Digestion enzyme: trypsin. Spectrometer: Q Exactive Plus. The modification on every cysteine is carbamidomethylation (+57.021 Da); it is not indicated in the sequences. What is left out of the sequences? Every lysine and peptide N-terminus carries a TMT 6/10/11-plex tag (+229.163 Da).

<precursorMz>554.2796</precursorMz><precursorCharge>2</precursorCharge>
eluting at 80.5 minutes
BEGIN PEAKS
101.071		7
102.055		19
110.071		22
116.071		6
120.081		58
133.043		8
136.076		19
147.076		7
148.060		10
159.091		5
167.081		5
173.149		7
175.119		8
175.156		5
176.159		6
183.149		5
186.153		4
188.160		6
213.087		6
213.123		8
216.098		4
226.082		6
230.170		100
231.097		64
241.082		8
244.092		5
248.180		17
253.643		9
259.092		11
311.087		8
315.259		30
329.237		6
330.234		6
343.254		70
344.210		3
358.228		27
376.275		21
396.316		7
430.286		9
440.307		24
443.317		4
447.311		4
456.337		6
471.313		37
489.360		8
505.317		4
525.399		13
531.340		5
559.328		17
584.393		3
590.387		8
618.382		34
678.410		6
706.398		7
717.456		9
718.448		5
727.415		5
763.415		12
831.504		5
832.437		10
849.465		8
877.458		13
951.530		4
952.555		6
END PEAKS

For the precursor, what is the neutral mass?
Evaluating 2 × (m/z − 1.00728) gives 1106.545 Da.

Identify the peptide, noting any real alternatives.
LSEFGNPD
Match confidence: 0.98

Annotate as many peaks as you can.
102.055 (immonium E) | 120.081 (immonium F) | 213.087 (y2-H2O) | 230.170 (whole tag) | 231.097 (y2) | 315.259 (a1) | 343.254 (b1) | 430.286 (b2) | 559.328 (b3) | 706.398 (b4) | 763.415 (b5) | 849.465 (a6) | 877.458 (b6)